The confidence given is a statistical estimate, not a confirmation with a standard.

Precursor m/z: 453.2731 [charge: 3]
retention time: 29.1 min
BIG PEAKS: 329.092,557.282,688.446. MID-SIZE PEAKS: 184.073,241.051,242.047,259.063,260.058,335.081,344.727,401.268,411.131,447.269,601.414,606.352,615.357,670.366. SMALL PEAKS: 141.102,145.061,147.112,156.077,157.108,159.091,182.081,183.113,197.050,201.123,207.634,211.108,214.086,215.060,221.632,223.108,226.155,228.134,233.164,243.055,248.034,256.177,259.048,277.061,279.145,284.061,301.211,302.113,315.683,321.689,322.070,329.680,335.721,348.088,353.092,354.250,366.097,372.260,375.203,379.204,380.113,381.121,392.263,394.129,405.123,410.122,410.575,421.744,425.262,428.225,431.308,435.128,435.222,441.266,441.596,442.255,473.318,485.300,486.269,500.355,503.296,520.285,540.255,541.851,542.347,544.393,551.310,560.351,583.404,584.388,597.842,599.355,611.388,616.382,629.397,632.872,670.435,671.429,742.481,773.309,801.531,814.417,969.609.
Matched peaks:
int SG 145.061
y1 147.112
immonium W 159.091
int IS-H2O 183.113
int IS 201.123
b3 2+ 221.632
b2 256.177
b4 2+ 279.145
y5 2+ 301.211
int WD 302.113
y6-H2O 2+ 335.721
y6 2+ 344.727
b6 2+ 379.204
y7-H2O 2+ 392.263
y7 2+ 401.268
y3 431.308
b3 442.255
p-H2O 3+ 447.269
b4-NH3 540.255
y4 544.393
b4 557.282
y5-NH3 584.388
b10-NH3 2+ 597.842
y5 601.414
b10 2+ 606.352
b5 670.366
y6-H2O 670.435
y6 688.446
y7 801.531
b7 814.417
Rank 1: RVWDISGLRKK - firm
Molecular formula: C61H104N20O15 | Monoisotopic mass: 1356.7990 Da | Mass error: -1.1 ppm | Share of listed intensity explained: 43% | Backbone bonds with an ion: 8 of 10 | Measured neutral mass: 1356.797 Da

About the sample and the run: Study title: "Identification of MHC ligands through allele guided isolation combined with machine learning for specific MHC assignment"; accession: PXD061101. The material is from Homo sapiens. Sample conditions: strain: LP-1; material: cell line MHC class I immunopeptides; extract: sequential acetonitrile elution (mix). Which protease was used? None; the peptides were measured undigested. Fragmentation by HCD; spectra measured on Q Exactive.